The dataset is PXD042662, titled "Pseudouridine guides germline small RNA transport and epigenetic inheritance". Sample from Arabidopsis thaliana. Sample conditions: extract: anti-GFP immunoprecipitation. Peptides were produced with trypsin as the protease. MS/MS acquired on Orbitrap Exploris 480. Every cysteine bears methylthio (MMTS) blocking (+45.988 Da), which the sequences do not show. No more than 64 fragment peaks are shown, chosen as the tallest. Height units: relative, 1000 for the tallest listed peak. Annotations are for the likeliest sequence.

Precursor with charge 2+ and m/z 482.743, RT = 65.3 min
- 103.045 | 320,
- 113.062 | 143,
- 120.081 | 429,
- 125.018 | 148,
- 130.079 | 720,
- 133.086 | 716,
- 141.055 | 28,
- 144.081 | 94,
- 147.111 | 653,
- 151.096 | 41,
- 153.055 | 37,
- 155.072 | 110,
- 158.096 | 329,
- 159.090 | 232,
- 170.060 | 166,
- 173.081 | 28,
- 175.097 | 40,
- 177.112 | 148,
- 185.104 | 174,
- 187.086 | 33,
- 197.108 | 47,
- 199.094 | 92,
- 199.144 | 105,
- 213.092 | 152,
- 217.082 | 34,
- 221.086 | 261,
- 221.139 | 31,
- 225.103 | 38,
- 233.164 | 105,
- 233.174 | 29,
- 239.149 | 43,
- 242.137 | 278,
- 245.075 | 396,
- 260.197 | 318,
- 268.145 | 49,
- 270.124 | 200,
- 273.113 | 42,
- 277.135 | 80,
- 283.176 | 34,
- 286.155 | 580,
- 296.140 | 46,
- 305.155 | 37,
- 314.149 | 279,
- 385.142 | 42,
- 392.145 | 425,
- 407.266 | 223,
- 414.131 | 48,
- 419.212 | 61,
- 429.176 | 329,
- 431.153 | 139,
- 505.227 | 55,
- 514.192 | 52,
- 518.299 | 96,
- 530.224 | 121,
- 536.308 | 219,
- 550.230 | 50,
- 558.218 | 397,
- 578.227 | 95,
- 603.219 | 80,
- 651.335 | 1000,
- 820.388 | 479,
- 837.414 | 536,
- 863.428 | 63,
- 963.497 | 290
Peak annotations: 120.081 -> imm(F) | 147.111 -> y1 | 159.090 -> imm(W) | 217.082 -> DE-CO internal | 245.075 -> DE internal | 260.197 -> y2 | 286.155 -> a2 | 296.140 -> b2-H2O | 314.149 -> b2 | 392.145 -> DEF internal | 407.266 -> y3 | 419.212 -> y6^2 | 429.176 -> b3 | 431.153 -> WDE internal | 505.227 -> DEFI internal | 518.299 -> y4-H2O | 530.224 -> a4 | 536.308 -> y4 | 558.218 -> b4 | 578.227 -> WDEF internal | 651.335 -> y5 | 820.388 -> y6-NH3 | 837.414 -> y6
Sequence: [Delta:H(2)C(2)]-TWDEFIK - 90%
Mods: an acetaldehyde adduct on the N-terminus; Matched intensity: 56%; Precursor neutral mass: 963.471 Da; Order taken from the database: none